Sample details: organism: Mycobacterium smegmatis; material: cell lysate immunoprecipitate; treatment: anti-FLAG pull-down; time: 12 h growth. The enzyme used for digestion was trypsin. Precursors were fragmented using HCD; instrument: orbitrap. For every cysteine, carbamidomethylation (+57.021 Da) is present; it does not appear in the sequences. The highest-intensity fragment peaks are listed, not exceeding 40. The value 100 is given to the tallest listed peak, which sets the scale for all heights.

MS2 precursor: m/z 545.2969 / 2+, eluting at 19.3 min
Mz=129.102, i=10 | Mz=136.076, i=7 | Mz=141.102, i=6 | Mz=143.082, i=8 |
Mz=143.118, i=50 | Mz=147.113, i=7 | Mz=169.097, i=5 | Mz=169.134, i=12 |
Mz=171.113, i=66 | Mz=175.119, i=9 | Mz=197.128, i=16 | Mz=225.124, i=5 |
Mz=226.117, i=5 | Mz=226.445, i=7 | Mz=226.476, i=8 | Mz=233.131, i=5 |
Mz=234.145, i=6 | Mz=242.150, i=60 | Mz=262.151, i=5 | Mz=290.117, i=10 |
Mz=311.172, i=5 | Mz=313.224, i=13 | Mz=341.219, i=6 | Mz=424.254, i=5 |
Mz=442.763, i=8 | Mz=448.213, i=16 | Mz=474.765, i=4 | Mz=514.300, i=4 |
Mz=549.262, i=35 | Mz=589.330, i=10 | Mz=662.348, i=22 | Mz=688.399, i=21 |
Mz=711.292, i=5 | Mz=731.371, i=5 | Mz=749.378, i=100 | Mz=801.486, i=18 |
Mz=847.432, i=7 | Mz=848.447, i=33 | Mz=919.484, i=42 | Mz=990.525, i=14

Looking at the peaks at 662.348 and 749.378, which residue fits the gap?
For a gap of 87.030, the match is serine (S), with residue mass 87.032.

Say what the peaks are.
175.12 y1 +R; 448.21 y4 +GSE; 549.26 y5 +T; 662.35 y6 +L; 749.38 y7 +S; 848.45 y8 +V; 919.48 y9 +A; 990.53 y10 +A; 171.11 b2 +VA; 242.15 b3 +A; 341.22 b4 +V; 731.37 y7-H2O; 143.12 a2; 313.22 a4; 143.08 int AA

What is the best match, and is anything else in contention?
VAAVSLTGSER
Certainty: 0.99